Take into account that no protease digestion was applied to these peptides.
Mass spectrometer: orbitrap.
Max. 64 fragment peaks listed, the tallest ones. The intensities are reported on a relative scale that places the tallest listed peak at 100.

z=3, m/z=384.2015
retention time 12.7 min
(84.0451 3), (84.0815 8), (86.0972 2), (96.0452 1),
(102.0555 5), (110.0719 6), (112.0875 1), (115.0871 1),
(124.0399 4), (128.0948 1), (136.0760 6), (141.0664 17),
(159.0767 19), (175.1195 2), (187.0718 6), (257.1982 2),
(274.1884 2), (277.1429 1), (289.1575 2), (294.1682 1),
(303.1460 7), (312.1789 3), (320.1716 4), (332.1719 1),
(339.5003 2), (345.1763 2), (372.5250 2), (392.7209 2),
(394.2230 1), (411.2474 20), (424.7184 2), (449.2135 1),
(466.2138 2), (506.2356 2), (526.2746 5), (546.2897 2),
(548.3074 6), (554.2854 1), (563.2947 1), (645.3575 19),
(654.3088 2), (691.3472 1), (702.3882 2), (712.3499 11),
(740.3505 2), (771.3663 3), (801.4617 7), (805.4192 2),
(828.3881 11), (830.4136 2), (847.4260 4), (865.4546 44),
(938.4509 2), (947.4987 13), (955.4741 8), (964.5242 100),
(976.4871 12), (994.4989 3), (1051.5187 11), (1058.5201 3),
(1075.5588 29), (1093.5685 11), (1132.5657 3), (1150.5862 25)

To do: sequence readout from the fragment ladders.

Since the precursor at m/z 384.2015 has charge 3+, its neutral mass is 1149.583 Da.

y series, read from the C-terminus, beginning at water plus a proton (19.018):
y2 274.1884: +255.1706 = a gap, perhaps R + V
y3 411.2474: +137.0590 = H
y4 548.3074: +137.0600 = H
y5 645.3575: +97.0501 = P
y6 801.4617: +156.1042 = R
y7 964.5242: +163.0625 = Y
y8 1093.5685: +129.0443 = E
What remains between the final y ion and the whole peptide (MH+)? 57.02 = G

Start at 1.007 (a proton) and follow the b series from the N-terminus:
b 187.0718: +186.0645 = a gap, perhaps W, or A + D, or E + G
b 506.2356: +319.1638 = a gap, perhaps R + Y
b 740.3505: +234.1149 = a gap, perhaps A + Y, or F + S, or H + P
How far from the last b ion to MH+ minus water? 392.23 = a stretch of undetermined residues

The steps fix GEYRPHH[gap 255.1706], where a mass stands for residues that they leave open.

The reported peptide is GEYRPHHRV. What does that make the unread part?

RV weighs 255.170, for the gap of 255.1706.
Total: 1149.579 Da calculated, 1149.583 Da from the precursor.

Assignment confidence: confident, 99%
Annotated peaks:
* 84.05 = imm(E-H2O)
* 102.06 = imm(E)
* 110.07 = imm(H)
* 112.09 = imm(R-NH3)
* 136.08 = imm(Y)
* 159.08 = a2
* 187.07 = b2
* 274.19 = y2
* 294.17 = HR internal
* 320.17 = YR internal
* 392.72 = y6-NH3^2
* 394.22 = y3-NH3
* 411.25 = y3
* 449.21 = EYR internal
* 506.24 = b4
* 548.31 = y4
* 554.29 = YRPH internal
* 645.36 = y5
* 712.35 = a6
* 740.35 = b6
* 801.46 = y6
* 947.50 = y7-NH3
* 964.52 = y7
* 1075.56 = y8-H2O
* 1093.57 = y8
* 1150.59 = p